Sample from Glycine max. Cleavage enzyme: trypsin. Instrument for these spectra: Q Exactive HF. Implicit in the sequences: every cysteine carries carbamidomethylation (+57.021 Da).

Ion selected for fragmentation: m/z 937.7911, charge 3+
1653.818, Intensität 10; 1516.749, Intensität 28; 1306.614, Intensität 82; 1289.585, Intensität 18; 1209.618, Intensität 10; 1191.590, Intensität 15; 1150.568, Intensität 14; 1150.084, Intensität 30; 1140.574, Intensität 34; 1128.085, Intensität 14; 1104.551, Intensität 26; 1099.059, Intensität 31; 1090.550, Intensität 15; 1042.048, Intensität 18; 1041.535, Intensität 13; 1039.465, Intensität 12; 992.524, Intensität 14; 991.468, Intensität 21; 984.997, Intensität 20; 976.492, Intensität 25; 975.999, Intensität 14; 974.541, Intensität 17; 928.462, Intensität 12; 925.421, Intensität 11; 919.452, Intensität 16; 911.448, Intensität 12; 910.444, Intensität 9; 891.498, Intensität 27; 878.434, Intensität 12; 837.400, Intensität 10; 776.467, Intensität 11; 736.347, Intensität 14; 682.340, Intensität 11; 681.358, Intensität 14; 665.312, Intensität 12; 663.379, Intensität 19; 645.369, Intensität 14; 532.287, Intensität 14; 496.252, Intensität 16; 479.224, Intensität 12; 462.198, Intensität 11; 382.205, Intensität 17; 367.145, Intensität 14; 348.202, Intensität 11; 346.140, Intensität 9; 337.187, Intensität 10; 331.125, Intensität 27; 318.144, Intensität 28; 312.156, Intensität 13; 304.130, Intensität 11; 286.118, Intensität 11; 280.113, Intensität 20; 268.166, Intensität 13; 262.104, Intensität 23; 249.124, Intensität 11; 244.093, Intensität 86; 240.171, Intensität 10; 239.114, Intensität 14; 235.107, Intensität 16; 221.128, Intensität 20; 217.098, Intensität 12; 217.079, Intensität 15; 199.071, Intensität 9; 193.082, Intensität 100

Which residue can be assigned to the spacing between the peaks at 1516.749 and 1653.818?
With a residue mass of 137.059, histidine (H) matches the gap of 137.069.

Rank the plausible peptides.
GPLNNWATHLSDPLHTTIIDTFSSSS
Confidence: 99%

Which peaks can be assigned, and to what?
ion	m/z
y2+	193.08
int(DT-H2O)	199.07
int(DT)	217.08
int(FS-H2O)	217.10
int(TF-CO)	221.13
int(FS)	235.11
int(TH)	239.11
a3+	240.17
int(TF)	249.12
y3-H2O+	262.10
b3+	268.17
y3+	280.11
int(PLH)	348.20
y4+	367.15
b4+	382.21
b5-NH3+	479.22
b5+	496.25
int(PLHTTI)	663.38
b6-NH3+	665.31
b6+	682.34
b7-NH3+	736.35
b8-NH3+	837.40
b17-H2O++	919.45
b17++	928.46
b18-H2O++	976.00
b18-NH3++	976.49
b18++	985.00
b9+	991.47
b19++	1041.54
b20-NH3++	1090.55
b20++	1099.06
b10+	1104.55
b21-H2O++	1140.57
b11+	1191.59
b12-NH3+	1289.59
b12+	1306.61
b14+	1516.75
b15+	1653.82